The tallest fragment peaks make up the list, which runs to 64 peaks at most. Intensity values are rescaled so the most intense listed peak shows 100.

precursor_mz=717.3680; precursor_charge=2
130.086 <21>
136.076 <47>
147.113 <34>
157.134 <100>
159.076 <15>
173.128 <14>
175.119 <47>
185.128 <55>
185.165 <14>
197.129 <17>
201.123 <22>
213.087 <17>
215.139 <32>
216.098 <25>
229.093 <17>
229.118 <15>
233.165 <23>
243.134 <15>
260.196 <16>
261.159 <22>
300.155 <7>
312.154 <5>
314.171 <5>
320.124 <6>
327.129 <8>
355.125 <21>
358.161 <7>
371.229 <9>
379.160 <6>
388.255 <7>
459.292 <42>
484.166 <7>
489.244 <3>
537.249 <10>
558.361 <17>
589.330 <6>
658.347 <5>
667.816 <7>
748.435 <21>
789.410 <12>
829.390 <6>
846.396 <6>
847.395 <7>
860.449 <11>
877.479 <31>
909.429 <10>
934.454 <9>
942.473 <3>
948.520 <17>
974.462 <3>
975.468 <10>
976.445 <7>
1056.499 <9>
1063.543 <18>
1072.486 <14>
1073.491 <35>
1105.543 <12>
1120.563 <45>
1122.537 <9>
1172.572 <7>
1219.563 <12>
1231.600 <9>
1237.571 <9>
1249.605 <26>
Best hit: ALEGDAEW[Dioxidation]AAKIK (moderate)
Precursor neutral mass: 1432.721 Da
Marked peaks:
130.086	y1-NH3
147.113	y1
157.134	a2
185.128	b2
260.196	y2
300.155	int. LEG
314.171	b3
489.244	int. W[Dioxidation]AAK
748.435	y6
860.449	y7-NH3
877.479	y7
948.520	y8
1063.543	y9
1120.563	y10
1231.600	y11-H2O
1249.605	y11

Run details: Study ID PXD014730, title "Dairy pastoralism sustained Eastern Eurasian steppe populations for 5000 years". Sample details: organism: Homo sapiens (ancient); material: dental calculus; extract: demineralized, SP3 protein extraction. The digestion used trypsin. Measurements were performed with Q Exactive as the instrument.